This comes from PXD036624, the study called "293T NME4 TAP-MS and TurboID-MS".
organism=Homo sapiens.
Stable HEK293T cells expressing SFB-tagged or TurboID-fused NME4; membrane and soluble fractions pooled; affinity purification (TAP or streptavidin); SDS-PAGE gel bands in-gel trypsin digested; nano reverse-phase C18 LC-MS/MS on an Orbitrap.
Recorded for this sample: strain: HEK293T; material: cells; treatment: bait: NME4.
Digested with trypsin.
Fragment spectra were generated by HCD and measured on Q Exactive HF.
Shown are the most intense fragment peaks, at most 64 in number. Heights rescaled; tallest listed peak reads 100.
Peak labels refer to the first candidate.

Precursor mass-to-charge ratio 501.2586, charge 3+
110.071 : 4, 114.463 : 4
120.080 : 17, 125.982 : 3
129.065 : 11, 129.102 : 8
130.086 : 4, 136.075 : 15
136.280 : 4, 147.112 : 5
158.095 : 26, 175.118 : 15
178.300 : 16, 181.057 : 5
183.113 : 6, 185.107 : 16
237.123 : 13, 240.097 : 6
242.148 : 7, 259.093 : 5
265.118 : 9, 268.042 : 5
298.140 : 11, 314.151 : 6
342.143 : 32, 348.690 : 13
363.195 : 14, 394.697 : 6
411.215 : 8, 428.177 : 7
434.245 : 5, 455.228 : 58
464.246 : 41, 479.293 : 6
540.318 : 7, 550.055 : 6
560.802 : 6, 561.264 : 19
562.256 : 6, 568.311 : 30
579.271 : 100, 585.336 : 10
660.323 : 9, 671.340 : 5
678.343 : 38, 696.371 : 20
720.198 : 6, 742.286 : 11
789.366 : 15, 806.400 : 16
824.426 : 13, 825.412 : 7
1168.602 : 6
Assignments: y1 +R = 175.118; y3 +ST = 363.195; y4 +T = 464.246; y5 +D = 579.271; y6 +V = 678.343; y7 +Q = 806.400; b2 +[Delta:H(2)C(2)]-WE = 342.143; b3 +L = 455.228; b4 +L = 568.311; b5 +Q = 696.371; b6 +Q = 824.426; y5-H2O = 561.264; y6-H2O = 660.323; y7-NH3 = 789.366; y7-H2O^2+ = 394.697; a1 = 185.107; a2 = 314.151; a4 = 540.318; LQ internal = 242.148
Assignment: [Delta:H(2)C(2)]-WELLQQVDTSTR, probability 90%
Precursor error: -2.2 ppm
Bonds covered: 9 of 11
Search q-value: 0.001
Protein match: Keratin, type II cytoskeletal 1 (KRT1, P04264)
Organism: Homo sapiens
Observed mass: 1500.754 Da
Residues the ladder does not order: W1-E2, S10-T11